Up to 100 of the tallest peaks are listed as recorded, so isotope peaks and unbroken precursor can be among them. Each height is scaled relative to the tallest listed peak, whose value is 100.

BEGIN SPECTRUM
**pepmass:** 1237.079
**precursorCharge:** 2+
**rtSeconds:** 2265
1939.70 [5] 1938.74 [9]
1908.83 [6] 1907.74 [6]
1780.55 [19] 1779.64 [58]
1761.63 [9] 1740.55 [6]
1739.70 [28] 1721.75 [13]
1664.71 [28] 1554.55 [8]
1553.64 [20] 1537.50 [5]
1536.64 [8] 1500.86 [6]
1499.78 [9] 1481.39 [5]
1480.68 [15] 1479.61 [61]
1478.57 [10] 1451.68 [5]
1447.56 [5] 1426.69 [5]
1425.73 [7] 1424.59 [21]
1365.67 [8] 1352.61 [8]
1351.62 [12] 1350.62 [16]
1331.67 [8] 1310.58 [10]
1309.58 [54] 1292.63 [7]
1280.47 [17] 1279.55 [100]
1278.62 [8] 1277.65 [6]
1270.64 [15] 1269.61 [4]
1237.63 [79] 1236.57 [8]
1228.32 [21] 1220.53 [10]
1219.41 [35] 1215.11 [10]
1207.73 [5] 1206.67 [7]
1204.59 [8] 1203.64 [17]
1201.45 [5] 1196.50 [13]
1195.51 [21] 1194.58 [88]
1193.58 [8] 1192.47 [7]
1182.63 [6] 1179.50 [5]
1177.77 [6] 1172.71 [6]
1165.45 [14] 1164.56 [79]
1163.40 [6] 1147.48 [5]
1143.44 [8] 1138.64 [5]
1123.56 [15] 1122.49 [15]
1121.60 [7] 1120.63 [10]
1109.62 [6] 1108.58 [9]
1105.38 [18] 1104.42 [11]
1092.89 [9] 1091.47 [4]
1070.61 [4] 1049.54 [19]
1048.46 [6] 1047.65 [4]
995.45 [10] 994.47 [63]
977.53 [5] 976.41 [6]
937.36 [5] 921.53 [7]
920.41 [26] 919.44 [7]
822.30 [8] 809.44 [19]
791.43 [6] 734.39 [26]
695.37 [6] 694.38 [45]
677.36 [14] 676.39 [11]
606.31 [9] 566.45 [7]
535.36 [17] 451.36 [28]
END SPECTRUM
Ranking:
- [TMTpro]-TEAQGEEDDAEGQDQDK[TMTpro] [99%]
Modifications: a TMTpro tag on the N-terminus and a TMTpro tag on K17 | Share of listed intensity explained: 69% | Backbone bonds with an ion: 14 of 16 | Neutral mass: 2472.143 Da | Residues the ladder does not order: T1-E2, G5-E6
What each peak is: 451.36 y1, 566.45 y2, 694.38 y3, 809.44 y4, 937.36 y5, 994.47 y6, 1123.56 y7, 1194.58 y8, 1309.58 y9, 1424.59 y10, 1553.64 y11, 1739.70 y13, 1938.74 y15, 535.36 b2, 606.31 b3, 734.39 b4, 920.41 b6, 1049.54 b7, 1164.56 b8, 1279.55 b9, 1350.62 b10, 1479.61 b11, 1664.71 b13, 1779.64 b14, 1907.74 b15, 676.39 y3-H2O, 677.36 y3-NH3, 919.44 y5-H2O, 976.41 y6-H2O, 1292.63 y9-NH3, 1721.75 y13-H2O, 1147.48 b8-NH3, 1761.63 b14-H2O, 1451.68 a11, 1228.32 parent-H2O^2, 695.37 y3 M+1, 921.53 b6 M+1, 995.45 y6 M+1, 1165.45 b8 M+1, 1195.51 y8 M+1, 1280.47 b9 M+1, 1310.58 y9 M+1, 1351.62 b10 M+1, 1425.73 y10 M+1, 1480.68 b11 M+1, 1554.55 y11 M+1, 1740.55 y13 M+1, 1780.55 b14 M+1, 1908.83 b15 M+1, 1939.70 y15 M+1

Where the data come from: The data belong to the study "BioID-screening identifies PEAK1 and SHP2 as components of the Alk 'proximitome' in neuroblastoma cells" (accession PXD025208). Sample organism: Homo sapiens. The study used BioID proximity labelling to identify proteins near the receptor tyrosine kinase ALK in neuroblastoma cells. Cells expressing inducible ALK-BirA* fusions were stimulated with ALKAL ligands with or without the ALK inhibitor lorlatinib. Biotinylated proteins were pulled down and quantified by TMT multiplexing. The sample: strain: neuroblastoma cell line expressing inducible ALK-BirA*; material: cells; extract: streptavidin pull-down of biotinylated proteins. The digestion used trypsin. The mass spectrometer used was Orbitrap Fusion Lumos, with CID as the fragmentation method. Low-resolution MS/MS; allow 0.5 m/z on fragment masses.